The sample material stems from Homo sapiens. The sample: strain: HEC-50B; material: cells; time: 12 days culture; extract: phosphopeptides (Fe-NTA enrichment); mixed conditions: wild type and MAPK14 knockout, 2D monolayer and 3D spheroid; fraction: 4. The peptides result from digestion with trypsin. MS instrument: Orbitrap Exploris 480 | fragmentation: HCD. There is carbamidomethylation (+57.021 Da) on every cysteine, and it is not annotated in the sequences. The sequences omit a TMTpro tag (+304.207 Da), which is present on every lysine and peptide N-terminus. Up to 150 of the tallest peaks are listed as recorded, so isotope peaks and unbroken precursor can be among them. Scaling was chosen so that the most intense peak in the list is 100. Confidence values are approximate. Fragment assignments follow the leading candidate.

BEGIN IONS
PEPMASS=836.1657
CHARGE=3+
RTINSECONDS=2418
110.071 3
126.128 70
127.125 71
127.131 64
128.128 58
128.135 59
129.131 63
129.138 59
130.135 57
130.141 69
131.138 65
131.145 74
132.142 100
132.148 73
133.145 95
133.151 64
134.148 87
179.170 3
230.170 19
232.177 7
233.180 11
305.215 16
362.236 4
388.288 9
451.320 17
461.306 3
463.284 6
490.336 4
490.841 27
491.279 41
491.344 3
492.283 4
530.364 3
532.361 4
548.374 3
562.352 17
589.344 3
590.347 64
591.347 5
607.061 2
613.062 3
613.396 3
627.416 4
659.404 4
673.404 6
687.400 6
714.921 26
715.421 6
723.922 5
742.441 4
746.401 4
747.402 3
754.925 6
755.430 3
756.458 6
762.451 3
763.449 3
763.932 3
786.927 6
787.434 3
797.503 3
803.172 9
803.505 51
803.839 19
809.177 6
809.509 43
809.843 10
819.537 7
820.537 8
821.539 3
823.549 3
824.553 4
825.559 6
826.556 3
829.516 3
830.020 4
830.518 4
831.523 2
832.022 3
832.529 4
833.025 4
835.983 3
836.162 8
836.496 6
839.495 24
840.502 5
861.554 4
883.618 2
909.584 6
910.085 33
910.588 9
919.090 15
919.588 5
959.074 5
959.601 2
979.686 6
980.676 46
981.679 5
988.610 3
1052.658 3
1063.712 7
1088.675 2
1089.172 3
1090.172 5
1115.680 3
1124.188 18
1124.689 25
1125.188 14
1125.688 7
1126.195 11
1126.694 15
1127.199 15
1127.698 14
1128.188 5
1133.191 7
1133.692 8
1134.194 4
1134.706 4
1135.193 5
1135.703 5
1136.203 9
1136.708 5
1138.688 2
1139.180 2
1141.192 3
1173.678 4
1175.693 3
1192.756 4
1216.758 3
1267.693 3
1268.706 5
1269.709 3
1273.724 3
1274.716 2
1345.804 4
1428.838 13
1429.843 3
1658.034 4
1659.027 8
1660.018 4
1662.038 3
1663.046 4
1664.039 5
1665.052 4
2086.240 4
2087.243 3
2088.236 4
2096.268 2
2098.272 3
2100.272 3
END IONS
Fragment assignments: 451.320 (y1+), 883.618 (y2+), 980.676 (y3+), 490.841 (y3++), 959.074 (y8++), 362.236 (b1+), 491.279 (b2+), 590.347 (b3+), 687.400 (b4+), 1216.758 (b6+), 1345.804 (b7+), 673.404 (b7++), 1063.712 (y4-H3PO4+), 532.361 (y4-H3PO4++), 1192.756 (y5-H3PO4+), 861.554 (y7-H3PO4++), 910.085 (y8-H3PO4++), 1428.838 (b8-H3PO4+), 714.921 (b8-H3PO4++), 463.284 (a2+), 562.352 (a3+), 659.404 (a4+), 803.505 (p-H3PO4+++), 836.162 (p+++), 530.364 (internal-PK), 627.416 (internal-PPK), 756.458 (internal-PPKE), 305.215 (intact tag), 126.128 (reporter ion), 127.125 (reporter ion), 127.131 (reporter ion), 128.128 (reporter ion), 128.135 (reporter ion), 129.131 (reporter ion), 129.138 (reporter ion), 130.135 (reporter ion), 130.141 (reporter ion), 131.138 (reporter ion), 131.145 (reporter ion), 132.142 (reporter ion), 132.148 (reporter ion), 133.145 (reporter ion), 133.151 (reporter ion), 134.148 (reporter ion), 491.344 (y3++ 13C), 492.283 (b2+ 13C), 591.347 (b3+ 13C), 715.421 (b8-H3PO4++ 13C), 803.839 (p-H3PO4+++ 13C), 836.496 (p+++ 13C), 910.588 (y8-H3PO4++ 13C), 981.679 (y3+ 13C), 1429.843 (b8-H3PO4+ 13C)
Proposed sequence: GEVPPKET(+79.97)PKK
Match confidence: 99%
Modified residues: phosphorylation on T8
Molecular formula: C86[13C]28H193N18[15N]8O32P
Calculated monoisotopic mass: 2505.4714 Da
Precursor error: +1.5 ppm
Explained intensity: 74%
Bonds covered: 9 of 10
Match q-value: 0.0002
Protein's organism: Homo sapiens
Observed mass: 2505.475 Da